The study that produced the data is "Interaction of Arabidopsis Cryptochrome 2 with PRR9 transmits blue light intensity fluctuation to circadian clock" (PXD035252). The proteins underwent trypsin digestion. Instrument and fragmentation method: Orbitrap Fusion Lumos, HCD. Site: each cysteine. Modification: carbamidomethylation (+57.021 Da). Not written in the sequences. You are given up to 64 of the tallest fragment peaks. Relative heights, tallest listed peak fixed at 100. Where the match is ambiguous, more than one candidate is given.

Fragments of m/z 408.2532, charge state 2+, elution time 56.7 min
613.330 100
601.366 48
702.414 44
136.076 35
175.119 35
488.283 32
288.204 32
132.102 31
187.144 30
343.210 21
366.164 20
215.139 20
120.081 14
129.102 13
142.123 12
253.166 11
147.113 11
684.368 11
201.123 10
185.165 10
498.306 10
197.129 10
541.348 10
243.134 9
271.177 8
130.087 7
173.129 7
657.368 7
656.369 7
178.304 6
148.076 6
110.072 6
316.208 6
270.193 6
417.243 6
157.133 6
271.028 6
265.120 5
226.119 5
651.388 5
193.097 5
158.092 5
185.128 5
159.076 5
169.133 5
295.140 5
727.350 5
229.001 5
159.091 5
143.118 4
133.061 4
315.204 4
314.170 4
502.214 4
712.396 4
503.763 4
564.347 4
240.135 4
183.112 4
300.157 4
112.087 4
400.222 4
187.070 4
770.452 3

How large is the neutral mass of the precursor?
814.492 Da, obtained as 2 × (m/z − 1.00728).

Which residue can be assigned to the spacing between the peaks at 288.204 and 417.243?
The interval measures 129.039 and matches glutamate (E), residue mass 129.043.

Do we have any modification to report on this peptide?
No modification to report.

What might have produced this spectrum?
ITIAEIR 0.98

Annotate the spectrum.
y5 601.366
y6 702.414
y1 175.119
y4 488.283
y2 288.204
a2 187.144
b2 215.139
b2-H2O 197.129
y2-NH3 271.177
y2-H2O 270.193
y3 417.243
y1-NH3 158.092
internal IAE 314.170
R-NH3 immonium 112.087
y3-NH3 400.222

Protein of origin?
CBL-interacting serine/threonine-protein kinase 8 (CIPK8, Q9STV4), residues 251 to 257; it is shared, with other genes numbering 1.

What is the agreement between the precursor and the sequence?
Against the calculated m/z of 408.2529, the error is +0.7 ppm.

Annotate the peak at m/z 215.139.
The annotation at m/z 215.139 is b2, which stands for the first 2 residues (IT), charge 1+.